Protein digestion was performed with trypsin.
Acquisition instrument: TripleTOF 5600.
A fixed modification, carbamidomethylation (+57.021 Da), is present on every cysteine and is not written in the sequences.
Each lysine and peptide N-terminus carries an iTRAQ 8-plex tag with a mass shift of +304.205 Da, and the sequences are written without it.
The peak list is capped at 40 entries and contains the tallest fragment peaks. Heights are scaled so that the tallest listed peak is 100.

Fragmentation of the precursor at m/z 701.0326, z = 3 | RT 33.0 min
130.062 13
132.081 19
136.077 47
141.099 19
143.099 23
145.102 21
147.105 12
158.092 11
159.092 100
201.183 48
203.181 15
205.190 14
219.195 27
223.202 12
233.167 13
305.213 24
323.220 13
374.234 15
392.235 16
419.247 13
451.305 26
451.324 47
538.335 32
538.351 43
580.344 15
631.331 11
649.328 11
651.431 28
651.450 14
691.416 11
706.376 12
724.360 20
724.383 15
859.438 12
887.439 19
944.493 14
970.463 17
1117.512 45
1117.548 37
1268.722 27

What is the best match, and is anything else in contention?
{"SSSTGYTEWFLSK": "firm, 99%"}

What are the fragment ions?
136.077 -> Imm-Y; 159.092 -> Imm-W; 305.213 -> cleaved tag; 451.324 -> y(1); 538.351 -> y(2); 651.431 -> y(3); 706.376 -> b(5)-H2O; 724.383 -> b(5); 887.439 -> b(6); 970.463 -> b(7)-H2O; 1117.548 -> b(8)

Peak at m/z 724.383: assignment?
mz=724.383; ion=b(5); description=the first 5 residues (SSSTG), charge 1+

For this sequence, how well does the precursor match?
Calculated m/z 701.0402 implies an error of -10.9 ppm.

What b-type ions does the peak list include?
b5, b6 and b8.